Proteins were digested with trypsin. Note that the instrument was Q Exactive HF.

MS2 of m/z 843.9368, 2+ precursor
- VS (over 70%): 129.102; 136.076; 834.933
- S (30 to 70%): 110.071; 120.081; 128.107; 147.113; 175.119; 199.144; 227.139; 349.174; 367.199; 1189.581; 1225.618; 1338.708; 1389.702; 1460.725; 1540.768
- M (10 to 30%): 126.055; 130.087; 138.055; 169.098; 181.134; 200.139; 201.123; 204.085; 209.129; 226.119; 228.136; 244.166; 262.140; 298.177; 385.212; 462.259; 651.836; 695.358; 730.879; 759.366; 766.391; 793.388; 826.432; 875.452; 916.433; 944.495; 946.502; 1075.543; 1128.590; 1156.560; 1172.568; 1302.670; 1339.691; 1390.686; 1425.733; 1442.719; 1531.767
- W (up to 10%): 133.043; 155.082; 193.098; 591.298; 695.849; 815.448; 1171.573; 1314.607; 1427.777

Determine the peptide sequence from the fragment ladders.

The precursor is at m/z 843.9368, its charge is 2+, and its neutral mass is 1685.859 Da.

From a start of water plus a proton (19.018), the y ions read from the C-terminal end:
y1 147.113: +128.095 = K
y2 262.140: +115.027 = D
y3 349.174: +87.034 = S
y4 462.259: +113.085 = L/I
y5 591.298: +129.039 = E
y7 875.452: +284.154 = possibly Q + R
y8 946.502: +71.050 = A
y9 1075.543: +129.041 = E
y10 1189.581: +114.038 = N
y11 1302.670: +113.089 = L/I
y12 1389.702: +87.032 = S
y13 1460.725: +71.023 = A
y14 1531.767: +71.042 = A
Remainder from the last y ion to MH+: 155.10 = L/I with the terminal +42.01

b fragments, read from the N-terminus, starting with one proton (1.007):
b? 227.139: +226.132 = an unread stretch
b? 298.177: +71.038 = A
b? 385.212: +87.035 = S
b? 1225.618: +840.406 = an unread stretch
b? 1338.708: +113.090 = L/I
b? 1425.733: +87.025 = S
b? 1540.768: +115.035 = D
From the final b ion to the whole peptide (MH+ minus water): 128.09 = K

These steps get as far as (+42.01)-LAASLNEA[gap 284.154]ELSDK, leaving the gaps open. L stands for leucine or isoleucine, which have the same mass.

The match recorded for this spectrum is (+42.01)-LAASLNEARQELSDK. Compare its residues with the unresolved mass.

- RQ: calculated 284.160, observed 284.154
The whole peptide comes to 1685.858 Da, against 1685.859 measured.

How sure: 85%
Assignments:
* 128.107 = a1+
* 129.102 = y1-H2O+
* 130.087 = y1-NH3+
* 147.113 = y1+
* 199.144 = a2+
* 200.139 = internal LN-CO
* 201.123 = internal SL
* 209.129 = b2-H2O+
* 227.139 = b2+
* 228.136 = internal LN
* 262.140 = y2+
* 298.177 = b3+
* 349.174 = y3+
* 367.199 = b4-H2O+
* 385.212 = b4+
* 462.259 = y4+
* 591.298 = y5+
* 651.836 = y11++
* 695.358 = y12++
* 730.879 = y13++
* 766.391 = y14++
* 834.933 = p-H2O++
* 875.452 = y7+
* 946.502 = y8+
* 1075.543 = y9+
* 1171.573 = y10-H2O+
* 1172.568 = y10-NH3+
* 1189.581 = y10+
* 1225.618 = b11+
* 1302.670 = y11+
* 1338.708 = b12+
* 1389.702 = y12+
* 1425.733 = b13+
* 1442.719 = y13-H2O+
* 1460.725 = y13+
* 1531.767 = y14+
* 1540.768 = b14+